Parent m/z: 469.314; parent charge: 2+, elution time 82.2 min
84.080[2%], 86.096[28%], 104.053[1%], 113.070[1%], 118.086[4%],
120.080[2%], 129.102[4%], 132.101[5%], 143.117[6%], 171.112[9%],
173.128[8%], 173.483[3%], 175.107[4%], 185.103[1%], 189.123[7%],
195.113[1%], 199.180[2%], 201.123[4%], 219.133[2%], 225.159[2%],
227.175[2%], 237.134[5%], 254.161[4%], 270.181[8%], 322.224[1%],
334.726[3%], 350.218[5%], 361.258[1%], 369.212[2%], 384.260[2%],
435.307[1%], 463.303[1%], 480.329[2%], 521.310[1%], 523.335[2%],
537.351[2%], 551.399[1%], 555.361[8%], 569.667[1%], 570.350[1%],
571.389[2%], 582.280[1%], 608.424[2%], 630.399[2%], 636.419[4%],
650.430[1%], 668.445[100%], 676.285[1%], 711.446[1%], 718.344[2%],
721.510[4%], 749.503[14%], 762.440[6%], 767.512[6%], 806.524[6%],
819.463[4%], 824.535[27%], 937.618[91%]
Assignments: 132.101 = y1; 189.123 = y2; 571.389 = y5; 668.445 = y6; 334.726 = y6^2; 767.512 = y7; 384.260 = y7^2; 824.535 = y8; 171.112 = b2; 270.181 = b3; 523.335 = b5; 636.419 = b6; 749.503 = b7; 806.524 = b8; 143.117 = a2; 608.424 = a6; 721.510 = a7; 937.618 = p; 199.180 = LI-CO internal; 227.175 = LI internal; 254.161 = PR internal; 480.329 = PRLI internal; 537.351 = PRLIG internal; 86.096 = imm L/I
Rank 1: LGVPRLIGI - confident
PTMs: none
Chemical formula: C44H80N12O10
Theoretical neutral mass: 936.6120 Da
Cleavages seen: 8 of 8
Protein: Large ribosomal subunit protein mL51 (MRPL51, Q4U2R6)
Protein positions: 26-34
Protein's organism: Homo sapiens
Neutral mass: 936.613 Da
Order not fixed by the main ion series: none

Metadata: The biological source of the sample is Homo sapiens. Sample conditions: run type: fraction series; strain: SK-N-MC expressing HLA-A*02:01; material: cells; health: Ewing sarcoma; treatment: untreated; extract: HLA class I peptides (bb7.2 immunoprecipitation); fraction: 2. Protease digestion: not performed. The instrument used was Orbitrap Fusion.